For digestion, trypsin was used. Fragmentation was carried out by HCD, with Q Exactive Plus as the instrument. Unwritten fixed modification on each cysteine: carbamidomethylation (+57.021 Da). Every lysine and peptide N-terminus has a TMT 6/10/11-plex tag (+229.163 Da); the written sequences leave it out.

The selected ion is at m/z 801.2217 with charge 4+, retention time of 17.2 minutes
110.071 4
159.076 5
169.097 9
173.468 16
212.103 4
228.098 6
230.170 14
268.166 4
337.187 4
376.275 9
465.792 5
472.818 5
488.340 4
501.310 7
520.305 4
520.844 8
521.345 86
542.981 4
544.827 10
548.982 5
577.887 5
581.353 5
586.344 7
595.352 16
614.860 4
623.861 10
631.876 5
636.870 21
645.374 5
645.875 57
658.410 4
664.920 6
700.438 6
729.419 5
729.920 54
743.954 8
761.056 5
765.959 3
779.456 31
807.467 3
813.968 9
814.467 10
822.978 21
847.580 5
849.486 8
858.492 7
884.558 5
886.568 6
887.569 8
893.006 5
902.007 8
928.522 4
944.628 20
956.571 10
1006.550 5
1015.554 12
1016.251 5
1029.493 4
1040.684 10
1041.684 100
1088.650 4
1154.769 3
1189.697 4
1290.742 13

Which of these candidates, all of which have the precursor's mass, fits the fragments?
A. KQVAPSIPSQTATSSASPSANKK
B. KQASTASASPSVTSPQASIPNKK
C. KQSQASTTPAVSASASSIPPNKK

C fits best. b and y ions matched in the spectrum: 2 for A, 7 for B and 25 for C.

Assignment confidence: 0.99
Labelled peaks:
376.275 y1+
847.580 y3+
944.628 y4+
472.818 y4++
1041.684 y5+
521.345 y5++
1154.769 y6+
577.887 y6++
664.920 y8++
700.438 y9++
743.954 y10++
956.571 y15++
465.792 b4++
501.310 b5++
1088.650 b6+
544.827 b6++
1189.697 b7+
595.352 b7++
1290.742 b8+
645.875 b8++
729.920 b10++
779.456 b11++
822.978 b12++
858.492 b13++
902.007 b14++
586.344 b7-H2O++
636.870 b8-H2O++
813.968 b12-H2O++
849.486 b13-H2O++
893.006 b14-H2O++
928.522 b15-H2O++
1015.554 b17-H2O++
159.076 int. AS
169.097 int. PA
212.103 int. PN
268.166 int. PAV
230.170 intact tag
814.467 b12-H2O++ isotope